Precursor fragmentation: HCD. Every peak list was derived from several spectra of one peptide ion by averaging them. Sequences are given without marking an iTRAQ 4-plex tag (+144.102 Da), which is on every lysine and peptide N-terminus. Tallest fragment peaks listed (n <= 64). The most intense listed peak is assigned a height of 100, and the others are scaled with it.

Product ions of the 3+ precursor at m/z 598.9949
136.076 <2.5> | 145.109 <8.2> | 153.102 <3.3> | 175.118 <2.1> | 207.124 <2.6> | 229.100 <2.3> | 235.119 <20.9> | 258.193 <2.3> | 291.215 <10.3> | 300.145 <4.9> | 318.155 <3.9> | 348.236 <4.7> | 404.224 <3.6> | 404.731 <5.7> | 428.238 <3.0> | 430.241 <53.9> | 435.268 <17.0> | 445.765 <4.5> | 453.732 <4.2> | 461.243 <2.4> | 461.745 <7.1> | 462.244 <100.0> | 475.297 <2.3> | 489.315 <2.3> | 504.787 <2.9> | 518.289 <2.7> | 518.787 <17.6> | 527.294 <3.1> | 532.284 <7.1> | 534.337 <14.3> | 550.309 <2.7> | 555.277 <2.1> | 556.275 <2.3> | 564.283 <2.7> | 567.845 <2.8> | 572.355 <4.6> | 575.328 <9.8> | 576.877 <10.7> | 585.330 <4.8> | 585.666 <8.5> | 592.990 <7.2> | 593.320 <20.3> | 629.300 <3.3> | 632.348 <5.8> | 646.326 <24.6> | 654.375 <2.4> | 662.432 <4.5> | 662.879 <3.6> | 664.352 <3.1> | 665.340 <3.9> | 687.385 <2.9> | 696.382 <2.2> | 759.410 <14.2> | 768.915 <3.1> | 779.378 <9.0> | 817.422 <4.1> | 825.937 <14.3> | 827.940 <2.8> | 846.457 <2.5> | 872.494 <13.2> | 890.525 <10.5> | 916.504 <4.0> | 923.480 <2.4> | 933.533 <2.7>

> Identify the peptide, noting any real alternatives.
NYKNDILNQTQR (confidence 99%)

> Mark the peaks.
136.076: immonium Y | 145.109: tag ion | 175.118: y1 | 404.224: y3 | 404.731: b4^2+ | 428.238: y7-17^2+ | 453.732: b5-17^2+ | 462.244: b5^2+ | 518.787: b6^2+ | 532.284: y4 | 550.309: internal YKN | 575.328: b7^2+ | 592.990: precursor-18^3+ | 593.320: precursor-17^3+ | 629.300: y5-17 | 632.348: b8^2+ | 646.326: y5 | 665.340: internal YKND | 687.385: y10^2+ | 696.382: b9^2+ | 759.410: y6 | 768.915: y11^2+ | 872.494: y7 | 923.480: b5

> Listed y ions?
y1, y3, y4, y5, y6, y7, y10 and y11.

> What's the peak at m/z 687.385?
The signal at m/z 687.385 corresponds to y10^2+, namely the last 10 residues (KNDILNQTQR), charge 2+.

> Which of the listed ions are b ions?
b4, b5, b6, b7, b8 and b9.